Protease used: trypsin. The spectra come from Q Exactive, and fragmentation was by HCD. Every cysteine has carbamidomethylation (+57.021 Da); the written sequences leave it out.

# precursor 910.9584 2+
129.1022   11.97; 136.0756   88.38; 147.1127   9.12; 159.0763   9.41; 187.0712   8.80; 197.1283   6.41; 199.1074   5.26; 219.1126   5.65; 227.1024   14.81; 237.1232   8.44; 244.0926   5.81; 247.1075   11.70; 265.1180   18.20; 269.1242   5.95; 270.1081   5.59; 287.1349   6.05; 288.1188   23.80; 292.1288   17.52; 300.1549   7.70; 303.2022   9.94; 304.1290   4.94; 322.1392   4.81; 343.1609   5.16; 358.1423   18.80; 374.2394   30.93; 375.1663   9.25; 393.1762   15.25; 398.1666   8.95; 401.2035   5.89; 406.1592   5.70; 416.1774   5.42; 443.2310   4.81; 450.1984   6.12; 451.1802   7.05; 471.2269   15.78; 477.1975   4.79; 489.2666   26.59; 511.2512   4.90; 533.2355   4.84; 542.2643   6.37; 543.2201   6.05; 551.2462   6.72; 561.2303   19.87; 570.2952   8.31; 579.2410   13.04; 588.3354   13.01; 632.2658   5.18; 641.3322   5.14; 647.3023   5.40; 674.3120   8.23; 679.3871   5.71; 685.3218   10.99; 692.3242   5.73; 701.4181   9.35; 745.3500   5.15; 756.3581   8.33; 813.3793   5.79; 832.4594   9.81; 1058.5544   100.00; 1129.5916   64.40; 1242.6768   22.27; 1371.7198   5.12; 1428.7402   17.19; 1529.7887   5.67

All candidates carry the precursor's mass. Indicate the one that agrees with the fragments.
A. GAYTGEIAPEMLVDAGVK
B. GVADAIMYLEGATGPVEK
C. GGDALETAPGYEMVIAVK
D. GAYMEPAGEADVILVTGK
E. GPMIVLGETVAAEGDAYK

Answer: A
Matched ions (b and y): 18 for A, 2 for B, 1 for C, 3 for D and 1 for E.

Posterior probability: 99%
Matched peaks:
ion	m/z
y1+	147.1127
y3+	303.2022
y4+	374.2394
y5+	489.2666
y6+	588.3354
y7+	701.4181
y8+	832.4594
y10+	1058.5544
y11+	1129.5916
y12+	1242.6768
y13+	1371.7198
y14+	1428.7402
y15+	1529.7887
b3+	292.1288
b4+	393.1762
b5+	450.1984
b6+	579.2410
b7+	692.3242
y1-H2O+	129.1022
b4-H2O+	375.1663
b6-H2O+	561.2303
b7-H2O+	674.3120
b8-H2O+	745.3500
a6+	551.2462
internal-TG	159.0763
internal-GE	187.0712
internal-PE-CO	199.1074
internal-PE	227.1024
internal-YT-CO	237.1232
internal-DAG	244.0926
internal-YT-H2O	247.1075
internal-YT	265.1180
internal-TGE-H2O	270.1081
internal-TGE	288.1188
internal-GEI	300.1549
internal-YTG-H2O	304.1290
internal-YTG	322.1392
internal-VDAG	343.1609
internal-PEM	358.1423
internal-TGEI	401.2035
internal-YTGE	451.1802
internal-PEML	471.2269
internal-PEMLV	570.2952
internal-PEMLVD	685.3218
immonium Y	136.0756